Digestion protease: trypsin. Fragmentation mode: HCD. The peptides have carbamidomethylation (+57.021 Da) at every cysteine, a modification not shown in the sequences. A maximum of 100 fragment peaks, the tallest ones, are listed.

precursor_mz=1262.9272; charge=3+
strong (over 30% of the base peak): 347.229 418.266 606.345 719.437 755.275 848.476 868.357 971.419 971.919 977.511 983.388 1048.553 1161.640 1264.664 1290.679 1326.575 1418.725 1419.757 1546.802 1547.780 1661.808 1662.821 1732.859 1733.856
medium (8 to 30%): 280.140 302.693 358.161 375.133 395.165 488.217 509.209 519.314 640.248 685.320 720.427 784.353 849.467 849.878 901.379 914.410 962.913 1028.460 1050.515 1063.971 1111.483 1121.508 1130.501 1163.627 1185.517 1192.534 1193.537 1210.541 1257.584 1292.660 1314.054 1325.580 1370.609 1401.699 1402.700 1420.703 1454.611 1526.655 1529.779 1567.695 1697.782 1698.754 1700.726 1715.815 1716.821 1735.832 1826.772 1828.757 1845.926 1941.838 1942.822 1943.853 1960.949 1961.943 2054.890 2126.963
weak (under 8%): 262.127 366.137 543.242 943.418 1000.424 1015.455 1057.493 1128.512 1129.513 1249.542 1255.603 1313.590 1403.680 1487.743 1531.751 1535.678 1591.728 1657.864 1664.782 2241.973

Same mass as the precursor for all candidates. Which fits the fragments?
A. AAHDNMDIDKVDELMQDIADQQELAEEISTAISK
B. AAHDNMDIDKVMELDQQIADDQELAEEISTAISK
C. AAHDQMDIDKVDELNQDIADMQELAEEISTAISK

(A)
b and y ion matches: 37 for A, 26 for B and 16 for C.

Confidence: 99%
Peak assignments:
mz,ion
347.229,y3
418.266,y4
519.314,y5
606.345,y6
719.437,y7
848.476,y8
977.511,y9
1048.553,y10
1161.640,y11
1290.679,y12
1418.725,y13
1546.802,y14
1661.808,y15
1732.859,y16
1845.926,y17
1960.949,y18
1402.700,y25++
280.140,b3
395.165,b4
509.209,b5
640.248,b6
755.275,b7
868.357,b8
983.388,b9
1111.483,b10
1210.541,b11
1325.580,b12
1454.611,b13
1567.695,b14
784.353,b14++
1698.754,b15
849.878,b15++
1826.772,b16
1941.838,b17
971.419,b17++
2054.890,b18
1313.590,b23++
1401.699,y13-NH3
1529.779,y14-NH3
1715.815,y16-NH3
262.127,b3-H2O
1192.534,b11-H2O
1193.537,b11-NH3
962.913,b17-NH3++
358.161,int(DEL)
375.133,int(MQD)
488.217,int(LMQD)
971.919,b17++ isotope
1326.575,b12 isotope
1662.821,y15 isotope
1716.821,y16-NH3 isotope
1733.856,y16 isotope
1961.943,y18 isotope